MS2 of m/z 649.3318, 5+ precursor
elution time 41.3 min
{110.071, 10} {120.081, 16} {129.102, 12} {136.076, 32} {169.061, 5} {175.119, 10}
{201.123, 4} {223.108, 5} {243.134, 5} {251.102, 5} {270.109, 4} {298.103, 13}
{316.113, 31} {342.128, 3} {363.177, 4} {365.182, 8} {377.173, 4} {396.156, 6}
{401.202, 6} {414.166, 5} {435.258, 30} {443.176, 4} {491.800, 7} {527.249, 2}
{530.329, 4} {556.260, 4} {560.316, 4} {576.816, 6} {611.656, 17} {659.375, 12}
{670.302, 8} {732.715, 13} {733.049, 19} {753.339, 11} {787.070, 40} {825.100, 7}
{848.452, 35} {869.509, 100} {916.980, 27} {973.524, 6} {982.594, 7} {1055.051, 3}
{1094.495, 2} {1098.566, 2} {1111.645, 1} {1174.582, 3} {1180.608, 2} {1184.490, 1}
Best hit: TPEDLNTIYSYLHGMEILSNLREHQLR (prob. 90%)
Modifications: none
Formula: C142H224N40O45S
Calculated monoisotopic mass: 3241.6190 Da
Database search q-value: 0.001
From protein: Rap guanine nucleotide exchange factor 6 (RAPGEF6, Q8TEU7)
Position in protein: 21-47
Organism: Homo sapiens
Precursor neutral mass: 3241.623 Da
Order taken from the database: T1-D4, T7-I8, G14-L18, S19-L26
Labelled peaks: y(1) 175.119, y(9)++ 576.816, y(14)++ 848.452, y(15)++ 916.980, y(15)+++ 611.656, y(16)++ 973.524, y(17)++ 1055.051, y(18)++ 1098.566, y(18)+++ 732.715, y(19)+++ 787.070, b(4) 443.176, b(5) 556.260, b(6) 670.302, b(7)-H2O 753.339, int(LS) 201.123, int(YS-CO) 223.108, int(EI) 243.134, int(YS) 251.102, int(PED) 342.128, int(YSY-H2O) 396.156, int(YSY) 414.166, int(IYSY) 527.249, imm. H 110.071, imm. Y 136.076, y(18)+++ M+1 733.049

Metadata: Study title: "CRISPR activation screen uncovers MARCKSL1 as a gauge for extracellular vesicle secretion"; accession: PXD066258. The material is from Homo sapiens. Digestion of the proteins employed trypsin. Ion dissociation was performed by HCD.